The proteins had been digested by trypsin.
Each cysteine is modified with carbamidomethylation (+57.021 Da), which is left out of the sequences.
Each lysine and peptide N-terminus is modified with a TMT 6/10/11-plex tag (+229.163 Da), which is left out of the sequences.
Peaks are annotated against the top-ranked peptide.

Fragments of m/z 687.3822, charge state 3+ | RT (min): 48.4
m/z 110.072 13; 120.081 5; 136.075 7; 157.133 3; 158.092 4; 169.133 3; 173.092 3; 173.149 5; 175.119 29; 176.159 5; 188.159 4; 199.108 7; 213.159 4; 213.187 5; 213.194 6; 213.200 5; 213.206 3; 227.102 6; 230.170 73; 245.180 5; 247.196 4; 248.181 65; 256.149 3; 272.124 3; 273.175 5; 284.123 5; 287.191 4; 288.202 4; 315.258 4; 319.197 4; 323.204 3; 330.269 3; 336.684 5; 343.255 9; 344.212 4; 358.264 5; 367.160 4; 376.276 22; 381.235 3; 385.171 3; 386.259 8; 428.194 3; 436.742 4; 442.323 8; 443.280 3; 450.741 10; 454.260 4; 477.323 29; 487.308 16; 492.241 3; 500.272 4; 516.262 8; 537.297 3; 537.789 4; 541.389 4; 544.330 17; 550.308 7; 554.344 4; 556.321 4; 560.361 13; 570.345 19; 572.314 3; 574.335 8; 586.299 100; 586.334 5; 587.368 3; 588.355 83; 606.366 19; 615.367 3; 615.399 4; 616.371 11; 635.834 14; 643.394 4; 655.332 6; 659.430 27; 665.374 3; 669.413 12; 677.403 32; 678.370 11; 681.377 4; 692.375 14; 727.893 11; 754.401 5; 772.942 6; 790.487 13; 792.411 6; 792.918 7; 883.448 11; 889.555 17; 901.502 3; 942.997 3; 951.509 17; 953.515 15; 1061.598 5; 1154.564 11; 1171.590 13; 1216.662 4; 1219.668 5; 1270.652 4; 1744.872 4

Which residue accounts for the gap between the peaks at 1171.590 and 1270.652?
Delta = 99.062; match: valine (V) (residue mass 99.068).

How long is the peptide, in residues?
The peptide has 15 residues.

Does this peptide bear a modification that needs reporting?
No modification to report.

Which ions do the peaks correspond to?
213.159 -> internal-VL, 230.170 -> tag ion, 272.124 -> internal-VGD, 336.684 -> b4++, 344.212 -> b1, 358.264 -> y1-H2O, 376.276 -> y1, 450.741 -> b6++, 477.323 -> y2, 500.272 -> b7++, 516.262 -> b3, 586.299 -> b9++, 588.355 -> y3-H2O, 606.366 -> y3, 635.834 -> b10++, 655.332 -> b4-NH3, 677.403 -> y4, 681.377 -> parent-H2O+++, 692.375 -> b11++, 727.893 -> b12++, 754.401 -> b5-NH3, 772.942 -> y12++, 790.487 -> y5, 792.411 -> b13++, 792.918 -> b13++ isotope, 883.448 -> b6-NH3, 889.555 -> y6, 1061.598 -> y8, 1154.564 -> b9-NH3, 1171.590 -> b9, 1270.652 -> b10

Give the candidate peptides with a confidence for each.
{"NGDRVEVGDVLAETK": "firm"}